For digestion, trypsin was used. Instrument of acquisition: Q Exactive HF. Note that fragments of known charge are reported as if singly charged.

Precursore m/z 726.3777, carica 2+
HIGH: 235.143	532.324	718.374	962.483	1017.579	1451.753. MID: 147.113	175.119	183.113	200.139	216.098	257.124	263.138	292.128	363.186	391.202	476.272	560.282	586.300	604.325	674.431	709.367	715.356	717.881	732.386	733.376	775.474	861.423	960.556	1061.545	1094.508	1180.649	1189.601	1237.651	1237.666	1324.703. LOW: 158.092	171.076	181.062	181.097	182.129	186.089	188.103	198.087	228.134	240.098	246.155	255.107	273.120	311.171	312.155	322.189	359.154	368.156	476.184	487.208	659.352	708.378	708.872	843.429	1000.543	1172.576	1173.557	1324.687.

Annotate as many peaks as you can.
[(147.113, "y1"), (363.186, "y3"), (476.272, "y4"), (604.325, "y5"), (732.386, "y6"), (861.423, "y7"), (962.483, "y8"), (1061.545, "y9"), (1189.601, "y10"), (263.138, "b2"), (391.202, "b3"), (715.356, "y6-NH3"), (843.429, "y7-H2O"), (1172.576, "y10-NH3"), (586.300, "y10-H2O++"), (235.143, "a2"), (359.154, "int(TEQ)")]

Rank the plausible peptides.
- VYQVTEQQISEK, 0.90

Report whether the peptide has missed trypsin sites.
Count: 0.

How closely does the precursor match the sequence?
The expected m/z is 726.3725, making the error +7.2 ppm.

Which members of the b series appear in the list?
b2 and b3.

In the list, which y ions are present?
y1, y3, y4, y5, y6, y7, y8, y9 and y10.